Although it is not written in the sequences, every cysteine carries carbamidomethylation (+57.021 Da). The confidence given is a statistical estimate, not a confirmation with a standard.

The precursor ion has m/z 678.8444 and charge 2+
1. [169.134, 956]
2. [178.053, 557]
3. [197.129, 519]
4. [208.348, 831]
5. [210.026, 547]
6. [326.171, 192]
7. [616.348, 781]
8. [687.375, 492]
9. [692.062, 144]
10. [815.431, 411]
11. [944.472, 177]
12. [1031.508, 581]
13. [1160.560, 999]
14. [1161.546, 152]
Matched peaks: y6 = 616.348, y7 +A = 687.375, y8 +Q = 815.431, y9 +E = 944.472, y10 +S = 1031.508, y11 +E = 1160.560, b2 +PV = 197.129, b3 +E = 326.171, a2 = 169.134
Rank 1: PVESEQAPSSLGR 99%
Modified residues: none | Theoretical neutral mass: 1355.6681 Da | Share of listed intensity explained: 70% | Bond coverage: 6 of 12 | Measured neutral mass: 1355.674 Da | Stretches of unproven order: P1-V2, P8-R13

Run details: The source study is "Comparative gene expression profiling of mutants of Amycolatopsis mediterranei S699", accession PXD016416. The biological source of the sample is Amycolatopsis mediterranei S699. Sample details: material: cells. Digest: trypsin. These spectra were measured on Q Exactive.